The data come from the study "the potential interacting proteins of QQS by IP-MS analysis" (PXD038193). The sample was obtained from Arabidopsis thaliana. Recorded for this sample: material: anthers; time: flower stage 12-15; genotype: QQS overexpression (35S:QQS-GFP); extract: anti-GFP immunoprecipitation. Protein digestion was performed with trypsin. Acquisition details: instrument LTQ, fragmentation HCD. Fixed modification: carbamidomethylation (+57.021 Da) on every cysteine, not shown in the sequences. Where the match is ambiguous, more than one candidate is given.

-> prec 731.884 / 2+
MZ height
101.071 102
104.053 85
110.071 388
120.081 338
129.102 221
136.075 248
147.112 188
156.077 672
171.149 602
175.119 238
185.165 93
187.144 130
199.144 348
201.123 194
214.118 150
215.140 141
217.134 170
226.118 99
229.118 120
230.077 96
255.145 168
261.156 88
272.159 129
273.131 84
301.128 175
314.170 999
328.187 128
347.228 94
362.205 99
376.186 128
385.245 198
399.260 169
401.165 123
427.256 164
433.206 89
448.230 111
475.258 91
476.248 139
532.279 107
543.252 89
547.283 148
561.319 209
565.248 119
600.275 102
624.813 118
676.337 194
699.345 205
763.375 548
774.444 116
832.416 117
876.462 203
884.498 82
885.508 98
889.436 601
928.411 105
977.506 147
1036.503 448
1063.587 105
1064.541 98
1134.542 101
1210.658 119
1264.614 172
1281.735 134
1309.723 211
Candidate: VVDLFGVGEANSQK (0.99)
Chemical formula: C64H103N17O22; Bonds covered: 9 of 13; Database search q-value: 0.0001; Order not shown by the fragments: V7-E9, S12-Q13
Identified fragments: y1 (147.11) | y3 (362.21) | y4 (476.25) | y5 (547.28) | y8 (832.42) | y9 (889.44) | y10 (1036.50) | y12 (1264.61) | b2 (199.14) | b3 (314.17) | b4 (427.26) | y1-H2O (129.10) | a2 (171.15) | a4 (399.26) | internal GVG (214.12) | internal VDL (328.19) | internal DLF (376.19) | internal DLFG (433.21) | internal VDLF (475.26) | immonium Q (101.07) | immonium F (120.08)